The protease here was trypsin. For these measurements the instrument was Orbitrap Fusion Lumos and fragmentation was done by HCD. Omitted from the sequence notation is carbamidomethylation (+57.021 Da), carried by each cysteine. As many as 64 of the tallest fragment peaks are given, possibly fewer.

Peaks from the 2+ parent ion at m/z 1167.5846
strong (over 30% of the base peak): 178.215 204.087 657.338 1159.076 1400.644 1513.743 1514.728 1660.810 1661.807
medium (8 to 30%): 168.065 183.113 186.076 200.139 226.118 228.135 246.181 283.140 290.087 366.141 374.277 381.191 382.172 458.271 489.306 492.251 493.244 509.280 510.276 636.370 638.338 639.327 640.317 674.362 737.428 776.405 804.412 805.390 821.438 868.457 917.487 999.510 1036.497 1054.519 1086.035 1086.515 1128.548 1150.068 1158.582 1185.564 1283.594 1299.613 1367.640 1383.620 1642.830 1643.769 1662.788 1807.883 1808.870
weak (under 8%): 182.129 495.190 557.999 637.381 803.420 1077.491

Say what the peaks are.
m/z 200.139: a2
m/z 228.135: b2
m/z 246.181: y2
m/z 374.277: y3
m/z 381.191: b4-H2O
m/z 382.172: b4-NH3
m/z 489.306: y4
m/z 495.190: internal MTFD
m/z 509.280: b5-H2O
m/z 510.276: b5-NH3
m/z 636.370: y5
m/z 657.338: b6-NH3
m/z 674.362: b6
m/z 737.428: y6
m/z 803.420: b7-H2O
m/z 804.412: b7-NH3
m/z 821.438: b7
m/z 868.457: y7
m/z 917.487: b8-NH3
m/z 999.510: y8
m/z 1036.497: b18-NH3²⁺
m/z 1086.035: b19-NH3²⁺
m/z 1128.548: y9
m/z 1158.582: parent-H2O²⁺
m/z 1159.076: parent-NH3²⁺
m/z 1185.564: y10
m/z 1299.613: y11
m/z 1383.620: y12-NH3
m/z 1400.644: y12
m/z 1513.743: y13
m/z 1643.769: y14-NH3
m/z 1660.810: y14
m/z 1661.807: y14 M+1
m/z 1807.883: y15

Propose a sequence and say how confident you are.
QVGNKFFLTNGEMMTFDKVK (prob. 99%)

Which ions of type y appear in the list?
y2, y3, y4, y5, y6, y7, y8, y9, y10, y11, y12, y13, y14 and y15.